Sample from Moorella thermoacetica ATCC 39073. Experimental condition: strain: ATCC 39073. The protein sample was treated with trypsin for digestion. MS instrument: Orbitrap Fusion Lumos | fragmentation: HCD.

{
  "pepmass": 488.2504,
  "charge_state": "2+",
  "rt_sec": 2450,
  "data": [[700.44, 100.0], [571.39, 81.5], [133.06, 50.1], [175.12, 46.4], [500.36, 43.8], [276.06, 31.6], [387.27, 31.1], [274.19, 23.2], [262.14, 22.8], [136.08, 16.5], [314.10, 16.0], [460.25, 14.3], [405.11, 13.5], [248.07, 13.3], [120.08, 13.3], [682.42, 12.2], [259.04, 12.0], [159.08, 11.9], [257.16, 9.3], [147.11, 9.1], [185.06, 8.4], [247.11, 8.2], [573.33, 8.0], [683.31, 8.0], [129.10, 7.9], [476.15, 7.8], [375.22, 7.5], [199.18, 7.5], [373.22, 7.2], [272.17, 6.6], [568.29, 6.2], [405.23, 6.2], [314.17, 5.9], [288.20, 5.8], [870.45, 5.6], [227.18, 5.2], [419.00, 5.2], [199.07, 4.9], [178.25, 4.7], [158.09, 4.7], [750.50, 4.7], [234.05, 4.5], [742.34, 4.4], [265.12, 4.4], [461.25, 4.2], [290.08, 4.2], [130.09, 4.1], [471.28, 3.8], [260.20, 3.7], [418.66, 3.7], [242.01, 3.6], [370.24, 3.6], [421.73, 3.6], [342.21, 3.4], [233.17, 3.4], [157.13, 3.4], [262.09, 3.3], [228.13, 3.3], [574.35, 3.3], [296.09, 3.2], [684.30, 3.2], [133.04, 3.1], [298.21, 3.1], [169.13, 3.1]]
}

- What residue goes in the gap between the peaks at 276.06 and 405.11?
  The distance between the peaks is 129.05, which fits the residue mass of glutamate (E), 129.04.

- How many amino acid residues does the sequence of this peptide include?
  Its length is 8 residues.

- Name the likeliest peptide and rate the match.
  1) DC[Carbamidomethyl]EALIVR (99%)

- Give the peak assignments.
  175.12: y1
274.19: y2
387.27: y3
500.36: y4
571.39: y5
700.44: y6
276.06: b2
405.11: b3
476.15: b4
158.09: y1-NH3
257.16: y2-NH3
370.24: y3-NH3
682.42: y6-H2O
342.21: y6-NH3 2+
421.73: y7-H2O 2+
684.30: b6-H2O
248.07: a2
199.18: int(LI-CO)
227.18: int(LI)
262.09: int(C[Carbamidomethyl]E-CO)
290.08: int(C[Carbamidomethyl]E)
298.21: int(ALI)
133.04: imm(C(cam))
Likely interfering peptide: LMHM[Oxidation]GGVFLSPTR [z=3] - y3 373.22, y4 460.25, y5 573.33, b7 742.34